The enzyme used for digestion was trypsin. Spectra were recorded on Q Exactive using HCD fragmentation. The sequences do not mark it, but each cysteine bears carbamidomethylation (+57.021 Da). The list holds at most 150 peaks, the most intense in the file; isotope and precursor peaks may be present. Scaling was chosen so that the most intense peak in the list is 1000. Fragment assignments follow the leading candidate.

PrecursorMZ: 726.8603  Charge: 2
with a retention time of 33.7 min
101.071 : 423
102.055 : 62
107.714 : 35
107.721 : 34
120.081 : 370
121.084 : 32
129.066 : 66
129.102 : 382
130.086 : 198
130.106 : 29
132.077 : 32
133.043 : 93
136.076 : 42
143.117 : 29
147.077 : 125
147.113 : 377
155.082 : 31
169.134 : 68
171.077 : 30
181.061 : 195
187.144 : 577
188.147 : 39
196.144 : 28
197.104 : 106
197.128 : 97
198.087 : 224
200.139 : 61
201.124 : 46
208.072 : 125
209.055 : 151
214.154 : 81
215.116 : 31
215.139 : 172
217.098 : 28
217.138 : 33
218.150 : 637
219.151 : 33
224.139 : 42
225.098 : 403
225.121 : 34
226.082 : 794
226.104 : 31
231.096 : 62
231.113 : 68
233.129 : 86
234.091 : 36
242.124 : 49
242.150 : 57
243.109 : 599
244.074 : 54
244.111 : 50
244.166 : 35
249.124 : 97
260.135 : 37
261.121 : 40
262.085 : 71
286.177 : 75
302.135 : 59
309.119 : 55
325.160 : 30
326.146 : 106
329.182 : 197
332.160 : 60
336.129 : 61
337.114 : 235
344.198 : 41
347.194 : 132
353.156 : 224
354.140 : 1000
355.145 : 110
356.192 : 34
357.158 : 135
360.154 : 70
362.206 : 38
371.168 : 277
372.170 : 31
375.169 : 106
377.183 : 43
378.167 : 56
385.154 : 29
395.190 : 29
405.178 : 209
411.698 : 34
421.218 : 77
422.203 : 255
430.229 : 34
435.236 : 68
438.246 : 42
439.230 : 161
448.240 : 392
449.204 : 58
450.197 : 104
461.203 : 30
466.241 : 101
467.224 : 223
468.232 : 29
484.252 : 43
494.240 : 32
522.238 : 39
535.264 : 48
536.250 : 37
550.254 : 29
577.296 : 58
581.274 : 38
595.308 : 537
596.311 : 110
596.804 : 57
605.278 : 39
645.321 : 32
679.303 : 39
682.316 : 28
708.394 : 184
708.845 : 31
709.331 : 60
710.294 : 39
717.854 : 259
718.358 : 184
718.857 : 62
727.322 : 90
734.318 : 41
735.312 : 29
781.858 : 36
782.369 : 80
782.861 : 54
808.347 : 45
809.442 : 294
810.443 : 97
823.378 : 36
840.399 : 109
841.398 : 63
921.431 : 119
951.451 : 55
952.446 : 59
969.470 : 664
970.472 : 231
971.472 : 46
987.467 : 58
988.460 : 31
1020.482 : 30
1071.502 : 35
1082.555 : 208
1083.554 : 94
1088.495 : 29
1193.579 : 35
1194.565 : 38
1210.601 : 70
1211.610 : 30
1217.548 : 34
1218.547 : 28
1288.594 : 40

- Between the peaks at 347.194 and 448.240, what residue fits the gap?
  Taking the difference yields 101.046, in agreement with threonine (T), residue mass 101.048.

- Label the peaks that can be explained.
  [(147.113, "y1+ +K"), (218.150, "y2+ +A"), (347.194, "y3+ +E"), (448.240, "y4+ +T"), (595.308, "y5+ +F"), (708.394, "y6+ +I"), (809.442, "y7+ +T"), (969.470, "y8+ +C"), (1082.555, "y9+ +I"), (243.109, "b2+ +QN"), (371.168, "b3+ +Q"), (484.252, "b4+ +I"), (129.102, "y1-H2O+"), (130.086, "y1-NH3+"), (200.139, "y2-H2O+"), (201.124, "y2-NH3+"), (329.182, "y3-H2O+"), (430.229, "y4-H2O+"), (577.296, "y5-H2O+"), (952.446, "y8-NH3+"), (1193.579, "y10-NH3+"), (596.804, "y10-H2O++"), (225.098, "b2-H2O+"), (226.082, "b2-NH3+"), (353.156, "b3-H2O+"), (354.140, "b3-NH3+"), (466.241, "b4-H2O+"), (467.224, "b4-NH3+"), (840.399, "b7-H2O+"), (987.467, "b8-H2O+"), (1288.594, "b11-H2O+"), (101.071, "a1+"), (215.116, "a2+"), (717.854, "precursor-H2O++"), (187.144, "int. TI-CO"), (197.128, "int. TI-H2O"), (214.154, "int. QI-CO"), (215.139, "int. TI"), (231.096, "int. TE"), (231.113, "int. FT-H2O"), (234.091, "int. CT-CO"), (242.150, "int. QI"), (244.074, "int. CT-H2O"), (249.124, "int. FT"), (262.085, "int. CT"), (302.135, "int. TEA"), (344.198, "int. TIF-H2O"), (356.192, "int. NQI"), (357.158, "int. ICT-H2O"), (360.154, "int. FTE-H2O"), (362.206, "int. TIF"), (375.169, "int. ICT"), (378.167, "int. FTE"), (449.204, "int. FTEA"), (522.238, "int. CTIF"), (102.055, "immonium E"), (120.081, "immonium F"), (133.043, "immonium C(cam)"), (121.084, "immonium F isotope"), (130.106, "y1-H2O+ isotope"), (188.147, "int. TI-CO isotope"), (219.151, "y2+ isotope"), (226.104, "b2-H2O+ isotope"), (244.111, "b2+ isotope"), (355.145, "b3-NH3+ isotope"), (372.170, "b3+ isotope"), (596.311, "y5+ isotope"), (718.358, "precursor-H2O++ isotope"), (718.857, "precursor-H2O++ 2nd isotope"), (810.443, "y7+ isotope"), (841.398, "b7-H2O+ isotope"), (970.472, "y8+ isotope"), (971.472, "y8+ 2nd isotope"), (1083.554, "y9+ isotope")]

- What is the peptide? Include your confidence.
  1. QNQICTIFTEAK - firm, 99%